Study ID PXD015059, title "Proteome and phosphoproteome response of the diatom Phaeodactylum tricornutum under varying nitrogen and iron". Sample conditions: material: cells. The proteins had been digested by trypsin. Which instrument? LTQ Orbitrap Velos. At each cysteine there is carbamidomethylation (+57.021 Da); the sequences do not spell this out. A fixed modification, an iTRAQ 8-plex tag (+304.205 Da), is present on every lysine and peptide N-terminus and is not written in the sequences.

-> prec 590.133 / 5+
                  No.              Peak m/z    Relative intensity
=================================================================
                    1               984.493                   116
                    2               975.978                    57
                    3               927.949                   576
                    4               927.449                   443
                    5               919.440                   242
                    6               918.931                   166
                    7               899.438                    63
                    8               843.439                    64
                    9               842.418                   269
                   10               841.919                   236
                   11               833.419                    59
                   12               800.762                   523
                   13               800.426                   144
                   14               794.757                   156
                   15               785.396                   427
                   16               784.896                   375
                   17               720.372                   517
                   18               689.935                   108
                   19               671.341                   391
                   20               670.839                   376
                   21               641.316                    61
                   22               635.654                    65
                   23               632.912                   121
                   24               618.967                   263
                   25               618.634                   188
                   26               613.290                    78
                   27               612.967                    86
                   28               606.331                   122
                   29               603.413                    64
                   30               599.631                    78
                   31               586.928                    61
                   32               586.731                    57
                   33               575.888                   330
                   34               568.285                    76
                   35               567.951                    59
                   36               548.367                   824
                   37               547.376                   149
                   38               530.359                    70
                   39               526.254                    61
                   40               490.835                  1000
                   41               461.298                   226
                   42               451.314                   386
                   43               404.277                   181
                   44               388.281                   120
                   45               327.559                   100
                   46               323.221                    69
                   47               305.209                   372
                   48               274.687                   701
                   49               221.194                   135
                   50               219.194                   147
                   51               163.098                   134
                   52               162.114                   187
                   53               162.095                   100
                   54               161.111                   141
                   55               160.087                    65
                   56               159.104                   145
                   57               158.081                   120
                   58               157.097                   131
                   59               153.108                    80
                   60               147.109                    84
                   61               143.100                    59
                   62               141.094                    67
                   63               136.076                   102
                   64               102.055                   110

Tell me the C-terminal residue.
It is lysine (K).

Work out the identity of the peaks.
102.055 = imm. E; 136.076 = imm. Y; 274.687 = y2 2+; 305.209 = tag ion; 327.559 = y3 3+; 404.277 = b1; 451.314 = y1; 490.835 = y3 2+; 530.359 = y2-H2O; 547.376 = y4 2+; 548.367 = y2; 575.888 = y5 2+; 586.731 = prec-NH3 5+; 586.928 = prec-NH3 5+ isotope; 603.413 = internal GIK; 606.331 = b3; 632.912 = y6 2+; 670.839 = b9 2+; 671.341 = b9 2+ isotope; 689.935 = y7 2+; 720.372 = b10 2+; 784.896 = b11 2+; 785.396 = b11 2+ isotope; 800.426 = b16 3+; 841.919 = b12 2+; 842.418 = b12 2+ isotope; 918.931 = b14-NH3 2+; 919.440 = b14-NH3 2+ isotope; 927.449 = b14 2+; 927.949 = b14 2+ isotope

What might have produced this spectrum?
#1 VSDATNRYEVENNGIKPK (high, 99%)

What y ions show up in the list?
y1, y2, y3, y4, y5, y6 and y7.

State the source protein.
glutamate synthase (ferredoxin) (PHATRDRAFT_56605, B7FPU3), residues 940 to 957.